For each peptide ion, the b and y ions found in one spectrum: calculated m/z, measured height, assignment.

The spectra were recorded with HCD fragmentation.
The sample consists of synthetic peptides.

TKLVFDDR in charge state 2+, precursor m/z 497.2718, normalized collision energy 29
"175.119","11" y1
"230.150","30" b2
"290.146","28" y2
"343.234","16" b3
"405.173","4" y3
"442.302","5" b4
"446.748","9" y7^2+
"552.241","25" y4
"589.371","1" b5
"651.310","50" y5
"704.398","3" b6
"764.394","100" y6
"819.425","1" b7
"892.489","1" y7

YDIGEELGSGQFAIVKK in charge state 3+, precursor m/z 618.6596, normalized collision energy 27
"147.113","16" y1
"275.208","11" y2
"279.098","53" b2
"374.276","8" y3
"392.182","5" b3
"489.293","6" y9^2+
"517.803","15" y10^2+
"558.397","8" y5
"574.345","14" y11^2+
"638.867","15" y12^2+
"703.388","14" y13^2+
"705.466","9" y6
"731.899","100" y14^2+
"788.441","92" y15^2+
"845.954","39" y16^2+
"1034.599","18" y10

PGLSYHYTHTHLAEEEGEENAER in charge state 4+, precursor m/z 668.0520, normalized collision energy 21
"175.119","9" y1
"245.124","5" y4^2+
"304.162","10" y2
"309.646","8" y5^2+
"328.164","6" b6^2+
"374.167","8" y6^2+
"375.199","17" y3
"402.678","21" y7^2+
"409.695","5" b7^2+
"467.199","6" y8^2+
"469.898","9" b12^3+
"489.242","52" y4
"493.577","13" b13^3+
"531.720","4" y9^2+
"536.592","18" b14^3+
"579.606","37" b15^3+
"618.284","64" y5
"622.620","100" b16^3+
"641.627","45" b17^3+
"647.802","8" b11^2+
"655.320","5" b6
"672.296","2" y17^3+
"684.641","75" b18^3+
"688.302","2" y12^2+
"704.344","8" b12^2+
"717.982","3" y18^3+
"727.656","29" b19^3+
"739.862","12" b13^2+
"747.327","21" y6
"765.670","12" b20^3+
"789.349","6" b21^3+
"801.348","5" y20^3+
"804.348","59" y7
"832.363","4" b22^3+
"839.042","3" y21^3+
"858.049","7" y22^3+
"868.905","25" b15^2+
"926.409","4" y16^2+
"933.426","46" b16^2+
"961.937","25" b17^2+
"1007.940","4" y17^2+
"1026.458","17" b18^2+
"1062.433","5" y9
"1090.980","10" b19^2+
"1191.476","3" y10

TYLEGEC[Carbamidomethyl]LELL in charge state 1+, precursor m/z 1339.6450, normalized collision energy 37
"132.102","3" y1
"265.118","100" b2
"378.202","25" b3
"507.245","8" b4
"564.266","6" b5
"693.309","7" b6

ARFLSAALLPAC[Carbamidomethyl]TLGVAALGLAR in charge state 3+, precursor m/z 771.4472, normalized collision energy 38
"175.119","19" y1
"246.156","6" y2
"359.206","5" b7^2+
"415.748","9" b8^2+
"416.262","24" y4
"529.346","14" y5
"600.383","28" y6
"646.367","8" b6
"671.420","46" y7
"685.385","4" y14^2+
"717.404","46" b7
"770.488","17" y8
"827.510","100" y9
"830.488","71" b8
"940.594","29" y10
"943.572","99" b9
"1041.641","21" y11
"1111.662","11" b11
"1201.672","14" y12
"1272.709","7" y13
"1369.762","30" y14

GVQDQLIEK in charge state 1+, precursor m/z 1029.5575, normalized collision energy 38
"147.113","30" y1
"157.097","58" b2
"276.155","56" y2
"285.156","100" b3
"389.239","32" y3
"400.183","75" b4
"502.324","22" y4
"528.241","26" b5
"630.382","9" y5
"641.325","30" b6

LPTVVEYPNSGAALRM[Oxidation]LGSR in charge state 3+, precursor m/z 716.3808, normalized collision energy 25
"175.119","3" y1
"211.144","29" b2
"312.192","22" b3
"411.260","26" b4
"510.329","18" b5
"639.371","14" b6
"673.354","73" y13^2+
"754.886","55" y14^2+
"802.435","7" b7
"819.407","87" y15^2+
"868.941","100" y16^2+
"918.475","29" y17^2+
"968.999","51" y18^2+
"1017.525","6" y19^2+

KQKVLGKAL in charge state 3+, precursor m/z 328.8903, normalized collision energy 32
"132.102","51" y1
"203.139","25" y2
"257.161","100" b2
"299.208","37" b5^2+
"331.234","30" y3
"385.256","18" b3
"388.255","100" y4
"484.324","11" b4
"501.340","31" y5
"654.430","10" b6

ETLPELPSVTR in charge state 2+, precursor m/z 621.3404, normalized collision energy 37
"175.119","10" y1
"231.098","16" b2
"276.167","3" y2
"280.164","8" y5^2+
"336.706","2" y6^2+
"344.182","1" b3
"375.235","2" y3
"449.753","13" y8^2+
"462.267","5" y4
"559.320","96" y5
"570.277","1" b5
"672.404","47" y6
"801.446","23" y7
"898.499","100" y8
"1011.583","5" y9
"1112.631","1" y10

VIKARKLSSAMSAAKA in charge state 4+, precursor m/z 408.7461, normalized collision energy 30
"145.097","3" y3^2+
"180.616","3" y4^2+
"213.160","14" b2
"218.150","43" y2
"224.132","7" y5^2+
"289.187","45" y3
"360.224","29" y4
"447.256","100" y5
"448.806","6" b8^2+
"492.322","5" b9^2+
"527.840","68" b10^2+
"578.297","6" y6
"593.360","6" b11^2+